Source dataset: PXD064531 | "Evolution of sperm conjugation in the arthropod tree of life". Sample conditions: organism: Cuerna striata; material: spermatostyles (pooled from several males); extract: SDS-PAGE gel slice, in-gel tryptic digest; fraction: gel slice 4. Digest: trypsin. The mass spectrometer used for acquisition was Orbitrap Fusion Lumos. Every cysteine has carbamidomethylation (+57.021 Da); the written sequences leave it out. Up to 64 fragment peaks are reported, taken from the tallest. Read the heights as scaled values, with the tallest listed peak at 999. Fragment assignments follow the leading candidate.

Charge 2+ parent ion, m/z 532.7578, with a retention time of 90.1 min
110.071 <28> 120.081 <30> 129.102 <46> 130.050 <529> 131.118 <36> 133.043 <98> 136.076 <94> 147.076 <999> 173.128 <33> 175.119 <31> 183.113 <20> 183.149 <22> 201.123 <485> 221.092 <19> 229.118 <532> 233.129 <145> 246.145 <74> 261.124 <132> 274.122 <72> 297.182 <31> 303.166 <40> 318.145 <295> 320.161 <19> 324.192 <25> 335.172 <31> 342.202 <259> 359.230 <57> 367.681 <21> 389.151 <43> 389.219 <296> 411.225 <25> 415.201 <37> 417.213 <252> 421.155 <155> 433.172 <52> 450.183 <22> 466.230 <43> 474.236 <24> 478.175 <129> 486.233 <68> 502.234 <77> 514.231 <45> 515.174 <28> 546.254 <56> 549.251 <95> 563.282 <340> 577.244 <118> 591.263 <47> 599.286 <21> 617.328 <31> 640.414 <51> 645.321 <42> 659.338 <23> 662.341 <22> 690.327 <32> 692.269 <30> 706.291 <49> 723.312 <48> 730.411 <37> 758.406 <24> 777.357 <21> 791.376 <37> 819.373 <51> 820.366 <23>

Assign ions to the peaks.
147.076 is y1, 246.145 is y2, 303.166 is y3, 466.230 is y4, 563.282 is y5, 723.312 is y6, 229.118 is b2, 342.202 is b3, 502.234 is b4, 599.286 is b5, 819.373 is b7, 130.050 is y1-NH3, 546.254 is y5-NH3, 706.291 is y6-NH3, 324.192 is b3-H2O, 201.123 is a2, 474.236 is a4, 791.376 is a7, 221.092 is YG internal, 233.129 is PY-CO internal, 261.124 is PY internal, 274.122 is LC internal, 318.145 is PYG internal, 320.161 is YGV internal, 417.213 is PYGV internal, 421.155 is CPY internal, 478.175 is CPYG internal, 133.043 is C(cam) immonium, 136.076 is Y immonium

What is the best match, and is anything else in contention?
DLLCPYGVQ
Estimated confidence: confident